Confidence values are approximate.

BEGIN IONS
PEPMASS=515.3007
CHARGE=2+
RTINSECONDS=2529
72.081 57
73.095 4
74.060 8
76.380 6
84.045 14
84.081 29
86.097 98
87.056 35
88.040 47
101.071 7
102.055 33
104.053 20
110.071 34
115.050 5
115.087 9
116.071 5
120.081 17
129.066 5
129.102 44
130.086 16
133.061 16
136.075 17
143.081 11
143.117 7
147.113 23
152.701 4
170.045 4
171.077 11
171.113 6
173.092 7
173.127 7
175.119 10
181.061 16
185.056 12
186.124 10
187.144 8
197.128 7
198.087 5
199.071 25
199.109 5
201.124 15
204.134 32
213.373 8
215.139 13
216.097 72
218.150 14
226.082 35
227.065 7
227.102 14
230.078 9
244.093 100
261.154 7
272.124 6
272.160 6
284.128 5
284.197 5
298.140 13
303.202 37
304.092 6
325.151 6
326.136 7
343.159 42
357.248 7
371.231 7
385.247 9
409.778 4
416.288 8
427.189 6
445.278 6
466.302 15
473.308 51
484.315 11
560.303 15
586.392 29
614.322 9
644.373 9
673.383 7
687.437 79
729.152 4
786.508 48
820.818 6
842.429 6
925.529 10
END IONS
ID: NEVTIGLVGK
Conf.: 0.99
PTMs: none
Molecular formula: C45H80N12O15
Monoisotopic mass: 1028.5866 Da
Error: +0.2 ppm
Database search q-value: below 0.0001
Residues the ladder does not order: N1-E2
Identified fragments: 244.093 (b2+) | 86.097 (imm(L/I)) | 687.437 (y7+) | 216.097 (a2+) | 72.081 (imm(V)) | 473.308 (y5+) | 786.508 (y8+) | 129.102 (y1-H2O+) | 343.159 (b3+) | 303.202 (y3+) | 226.082 (b2-H2O+) | 87.056 (a1+) | 102.055 (imm(E)) | 204.134 (y2+) | 84.081 (imm(K-NH3)) | 586.392 (y6+) | 147.113 (y1+) | 130.086 (y1-NH3+) | 201.124 (int(VT)) | 84.045 (imm(E-H2O)) | 215.139 (int(TI)) | 186.124 (y2-H2O+) | 385.247 (y8-NH3++) | 74.060 (imm(T)) | 416.288 (y4+) | 187.144 (int(TI-CO)) | 326.136 (b3-NH3+) | 227.065 (b2-NH3+) | 197.128 (int(TI-H2O)) | 371.231 (int(VTIG)) | 143.117 (int(IG-CO)) | 173.127 (int(VT-CO)) | 171.113 (int(IG)) | 325.151 (b3-H2O+) | 272.160 (int(TIG)) | 284.197 (int(IGL))

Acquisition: This sample is of Maribacter sp. MAR_2009_72 origin. The sample was digested using trypsin. Setup: Q Exactive HF, HCD.